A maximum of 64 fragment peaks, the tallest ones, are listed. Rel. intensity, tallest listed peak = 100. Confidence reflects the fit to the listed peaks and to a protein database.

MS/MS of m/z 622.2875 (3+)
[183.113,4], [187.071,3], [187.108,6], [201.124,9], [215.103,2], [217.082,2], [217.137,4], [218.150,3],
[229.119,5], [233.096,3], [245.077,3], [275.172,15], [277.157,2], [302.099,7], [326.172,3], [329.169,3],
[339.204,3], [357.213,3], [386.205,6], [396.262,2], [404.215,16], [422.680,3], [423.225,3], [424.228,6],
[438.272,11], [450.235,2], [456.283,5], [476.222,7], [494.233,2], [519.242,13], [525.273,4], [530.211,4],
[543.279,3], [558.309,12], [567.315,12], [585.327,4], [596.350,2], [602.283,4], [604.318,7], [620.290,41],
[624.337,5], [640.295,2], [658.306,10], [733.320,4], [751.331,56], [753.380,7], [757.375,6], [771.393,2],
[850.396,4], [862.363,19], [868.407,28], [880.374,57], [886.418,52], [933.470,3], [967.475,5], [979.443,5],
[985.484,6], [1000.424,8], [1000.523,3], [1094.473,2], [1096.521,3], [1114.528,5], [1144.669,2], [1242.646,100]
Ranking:
#1 EVKVEGEDVEMTDEGAK: 0.99
Modified residues: none
Chemical formula: C76H125N19O33S
Calculated monoisotopic mass: 1863.8408 Da
Share of listed intensity explained: 67%
From protein: Cell division control protein 48 (CDC48, P25694)
Position in protein: 724-740
Precursor neutral mass: 1863.841 Da
Peak identities: 880.37 -> y8 | 751.33 -> y7 | 886.42 -> b8 | 620.29 -> y6 | 868.41 -> y16++ | 862.36 -> y8-H2O | 404.22 -> y4 | 275.17 -> y3 | 519.24 -> y5 | 567.32 -> b5-H2O | 438.27 -> b4-H2O | 201.12 -> a2 | 302.10 -> internal GED | 753.38 -> b7-H2O | 187.11 -> internal DV-CO | 386.21 -> y4-H2O | 985.48 -> b9 | 624.34 -> b6-H2O | 229.12 -> b2 | 967.48 -> b9-H2O | 1114.53 -> b10 | 979.44 -> y9 | 456.28 -> b4 | 733.32 -> y7-H2O | 602.28 -> y6-H2O | 585.33 -> b5 | 218.15 -> y2 | 187.07 -> internal EG | 245.08 -> internal ED | 357.21 -> b3 | 233.10 -> internal MT | 1096.52 -> b10-H2O | 339.20 -> b3-H2O | 217.08 -> internal TD | 771.39 -> b7 | 215.10 -> internal DV | 1094.47 -> y10

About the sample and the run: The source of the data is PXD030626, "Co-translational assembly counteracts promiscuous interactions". The sample originates from Saccharomyces cerevisiae. Experimental condition: material: affinity pull-down eluate. The digestion used trypsin. Measurements were performed with Orbitrap Fusion Lumos as the instrument. Processing: isotope clusters collapsed and converted to charge 1; other peaks left as measured.